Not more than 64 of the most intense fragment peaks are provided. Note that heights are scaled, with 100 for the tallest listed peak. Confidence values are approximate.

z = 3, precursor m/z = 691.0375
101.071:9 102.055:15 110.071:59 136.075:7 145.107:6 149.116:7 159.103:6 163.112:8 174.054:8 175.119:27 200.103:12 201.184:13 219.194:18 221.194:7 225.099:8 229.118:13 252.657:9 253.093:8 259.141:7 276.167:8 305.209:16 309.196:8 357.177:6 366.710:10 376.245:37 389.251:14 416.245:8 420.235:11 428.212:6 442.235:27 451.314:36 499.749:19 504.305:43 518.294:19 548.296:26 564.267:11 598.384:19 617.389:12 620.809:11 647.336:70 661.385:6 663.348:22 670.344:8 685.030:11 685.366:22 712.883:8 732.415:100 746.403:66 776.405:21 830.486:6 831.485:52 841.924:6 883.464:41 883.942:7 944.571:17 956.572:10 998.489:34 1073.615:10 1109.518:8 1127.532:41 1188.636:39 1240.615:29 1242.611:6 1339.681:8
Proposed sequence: (+304.21)-AQLDVLEDHVEELTR
Conf.: secure
Monoisotopic mass: 2070.0900 Da
Share of listed intensity explained: 76%
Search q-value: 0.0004
Residues whose order the peaks leave open: none
Peak labels: 101.07 [imm. Q] | 102.06 [imm. E] | 110.07 [imm. H] | 175.12 [y1+] | 225.10 [int. DH-CO] | 229.12 [int. LD] | 253.09 [int. DH] | 259.14 [y2-NH3+] | 276.17 [y2+] | 357.18 [int. QLD] | 376.25 [b1+] | 389.25 [y3+] | 442.24 [y7++] | 499.75 [y8++] | 504.31 [b2+] | 518.29 [y4+] | 564.27 [y9++] | 617.39 [b3+] | 620.81 [y10++] | 647.34 [y5+] | 663.35 [b9++] | 670.34 [y11++] | 685.03 [prec-H2O+++] | 685.37 [prec-NH3+++] | 712.88 [b10++] | 732.42 [b4+] | 746.40 [y6+] | 831.49 [b5+] | 841.92 [b12++] | 883.46 [y7+] | 944.57 [b6+] | 998.49 [y8+] | 1073.62 [b7+] | 1109.52 [y9-H2O+] | 1127.53 [y9+] | 1188.64 [b8+] | 1240.62 [y10+] | 1339.68 [y11+]

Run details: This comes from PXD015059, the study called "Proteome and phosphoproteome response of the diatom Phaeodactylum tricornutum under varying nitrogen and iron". The sample derives from Phaeodactylum tricornutum. The sample: material: cells. For digestion, trypsin was used. For these measurements the instrument was LTQ Orbitrap Velos.